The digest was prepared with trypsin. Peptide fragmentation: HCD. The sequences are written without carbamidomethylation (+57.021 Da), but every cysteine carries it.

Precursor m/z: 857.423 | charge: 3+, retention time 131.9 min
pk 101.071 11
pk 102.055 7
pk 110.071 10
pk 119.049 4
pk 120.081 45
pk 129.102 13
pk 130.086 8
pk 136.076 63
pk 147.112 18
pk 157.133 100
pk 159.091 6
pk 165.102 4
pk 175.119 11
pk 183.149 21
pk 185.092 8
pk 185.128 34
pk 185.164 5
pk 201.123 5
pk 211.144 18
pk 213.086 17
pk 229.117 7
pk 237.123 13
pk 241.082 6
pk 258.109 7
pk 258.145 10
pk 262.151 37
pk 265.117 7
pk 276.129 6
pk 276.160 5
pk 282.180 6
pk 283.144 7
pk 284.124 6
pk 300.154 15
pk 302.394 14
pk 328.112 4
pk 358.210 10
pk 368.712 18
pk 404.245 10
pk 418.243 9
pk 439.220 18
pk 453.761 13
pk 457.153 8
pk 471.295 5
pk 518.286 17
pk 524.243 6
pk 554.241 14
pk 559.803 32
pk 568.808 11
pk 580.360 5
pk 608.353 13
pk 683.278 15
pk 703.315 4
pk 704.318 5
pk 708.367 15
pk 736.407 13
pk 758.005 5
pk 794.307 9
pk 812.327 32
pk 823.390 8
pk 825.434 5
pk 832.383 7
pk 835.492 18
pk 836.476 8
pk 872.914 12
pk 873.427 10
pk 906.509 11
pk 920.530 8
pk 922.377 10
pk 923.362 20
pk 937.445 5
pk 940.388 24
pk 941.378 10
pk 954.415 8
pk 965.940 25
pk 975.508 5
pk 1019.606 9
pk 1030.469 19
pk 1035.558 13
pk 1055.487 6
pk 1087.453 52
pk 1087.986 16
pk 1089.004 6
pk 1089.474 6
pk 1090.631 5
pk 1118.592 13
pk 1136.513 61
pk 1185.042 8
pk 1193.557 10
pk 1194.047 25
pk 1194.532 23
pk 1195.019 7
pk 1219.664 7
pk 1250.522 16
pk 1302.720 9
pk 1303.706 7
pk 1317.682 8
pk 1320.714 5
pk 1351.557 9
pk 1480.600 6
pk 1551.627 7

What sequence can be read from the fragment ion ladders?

The precursor's neutral mass is 2569.247 Da, given m/z 857.423 and charge 3+.

y ladder from the C-terminus, baseline water + proton = 19.018:
y1 147.112: +128.094 = K
y2 276.160: +129.048 = E
y3 439.220: +163.060 = Y
y4 554.241: +115.021 = D
y5 683.278: +129.037 = E
y6 812.327: +129.049 = E
y7 940.388: +128.061 = Q
y8 1087.453: +147.065 = F
y9 1250.522: +163.069 = Y
y10 1351.557: +101.035 = T
y11 1480.600: +129.043 = E
y12 1551.627: +71.027 = A
Going from the last y ion to the whole peptide (MH+): 1018.63 = a gap (residues unknown)

b ladder from the N-terminus, baseline proton = 1.007:
b2 185.128: +184.121 = possibly A + L/I (order not shown)
b3 282.180: +97.052 = P
b? 920.530: +638.350 = a gap (residues unknown)
b? 1019.606: +99.076 = V
b? 1090.631: +71.025 = A
b? 1219.664: +129.033 = E
b? 1320.714: +101.050 = T

What the steps support is <gap 184.121>P<gap 638.350>VAETYFQEEDYEK; they leave the rest open.

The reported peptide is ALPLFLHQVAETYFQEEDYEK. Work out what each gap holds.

184.121 = AL (calculated 184.121)
638.350 = LFLHQ (calculated 638.354)
The peptide's calculated mass is 2569.238 Da.

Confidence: 0.99
Fragment annotation:
- 147.112: y1 +K
- 276.160: y2 +E
- 439.220: y3 +Y
- 554.241: y4 +D
- 683.278: y5 +E
- 812.327: y6 +E
- 940.388: y7 +Q
- 1087.453: y8 +F
- 1250.522: y9 +Y
- 1351.557: y10 +T
- 1480.600: y11 +E
- 1551.627: y12 +A
- 1193.557: y19²⁺
- 185.128: b2 +AL
- 282.180: b3 +P
- 920.530: b8
- 1019.606: b9 +V
- 1090.631: b10 +A
- 1219.664: b11 +E
- 1320.714: b12 +T
- 129.102: y1-H2O
- 130.086: y1-NH3
- 258.145: y2-H2O
- 794.307: y6-H2O
- 922.377: y7-H2O
- 923.362: y7-NH3
- 1136.513: y18-NH3²⁺
- 1185.042: y19-NH3²⁺
- 1302.720: b12-H2O
- 1303.706: b12-NH3
- 157.133: a2
- 183.149: internal-LP-CO
- 211.144: internal-LP
- 237.123: internal-TY-CO
- 258.109: internal-QE
- 265.117: internal-TY
- 276.129: internal-FQ
- 358.210: internal-PLF
- 471.295: internal-LPLF
- 608.353: internal-PLFLH
- 736.407: internal-PLFLHQ
- 101.071: immonium Q
- 102.055: immonium E
- 110.071: immonium H
- 120.081: immonium F
- 136.076: immonium Y
- 941.378: y7+i
- 1194.047: y19²⁺+i
- 1194.532: y19²⁺+2i
- 1195.019: y19²⁺+3i
Looks chimeric with: AIDPDEGEAGRLEYTMDALFDSR (3+, m/z 857.73): y1 175.119, y2 262.151, b3 300.154, y4 524.243, y6 708.367, y7 823.390, y9 1055.487